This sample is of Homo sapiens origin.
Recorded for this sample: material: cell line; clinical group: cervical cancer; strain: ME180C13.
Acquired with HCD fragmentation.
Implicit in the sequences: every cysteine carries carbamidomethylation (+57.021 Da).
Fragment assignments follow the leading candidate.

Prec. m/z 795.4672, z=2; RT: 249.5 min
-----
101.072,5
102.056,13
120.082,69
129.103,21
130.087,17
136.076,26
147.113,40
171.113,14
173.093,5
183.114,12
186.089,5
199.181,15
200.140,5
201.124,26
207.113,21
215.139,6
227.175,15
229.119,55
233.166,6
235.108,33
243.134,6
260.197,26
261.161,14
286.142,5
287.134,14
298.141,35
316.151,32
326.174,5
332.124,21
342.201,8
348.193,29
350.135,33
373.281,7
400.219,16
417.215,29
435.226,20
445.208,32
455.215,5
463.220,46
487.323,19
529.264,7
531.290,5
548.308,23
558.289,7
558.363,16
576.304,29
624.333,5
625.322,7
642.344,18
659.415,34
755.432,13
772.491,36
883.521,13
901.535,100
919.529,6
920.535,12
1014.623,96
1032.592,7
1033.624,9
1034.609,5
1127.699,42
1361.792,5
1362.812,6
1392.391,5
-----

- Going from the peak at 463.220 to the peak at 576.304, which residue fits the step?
  Here the gap is 113.084, a match for leucine or isoleucine (L/I) with its residue mass of 113.084.

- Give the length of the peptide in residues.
  14 amino acid residues.

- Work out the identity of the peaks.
  147.113 (y1 +K), 260.197 (y2 +L), 373.281 (y3 +I), 487.323 (y4 +N), 558.363 (y5 +A), 659.415 (y6 +T), 772.491 (y7 +I), 901.535 (y8 +E), 1014.623 (y9 +I), 1127.699 (y10 +L), 1361.792 (y12 +SF), 229.119 (b2 +LD), 316.151 (b3 +S), 463.220 (b4 +F), 576.304 (b5 +L), 129.103 (y1-H2O), 130.087 (y1-NH3), 883.521 (y8-H2O), 298.141 (b3-H2O), 445.208 (b4-H2O), 558.289 (b5-H2O), 201.124 (a2), 435.226 (a4), 548.308 (a5), 173.093 (int TA), 186.089 (int AN), 199.181 (int LI-CO), 207.113 (int SF-CO), 215.139 (int IT), 227.175 (int LI), 233.166 (int FL-CO), 235.108 (int SF), 243.134 (int IE), 261.161 (int FL), 287.134 (int TAN), 332.124 (int DSF-H2O), 348.193 (int SFL), 350.135 (int DSF), 400.219 (int ITAN), 102.056 (immonium E), 120.082 (immonium F)

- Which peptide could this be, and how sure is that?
  1) LDSFLIEITANILK (99%)

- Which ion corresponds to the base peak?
  At m/z 901.535 the ion is y8, which denotes the last 8 residues (EITANILK), charge 1+.

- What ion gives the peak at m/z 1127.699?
  The peak at m/z 1127.699 is assigned to y10, which represents the last 10 residues (LIEITANILK), charge 1+.

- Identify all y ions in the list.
  y1, y2, y3, y4, y5, y6, y7, y8, y9, y10 and y12.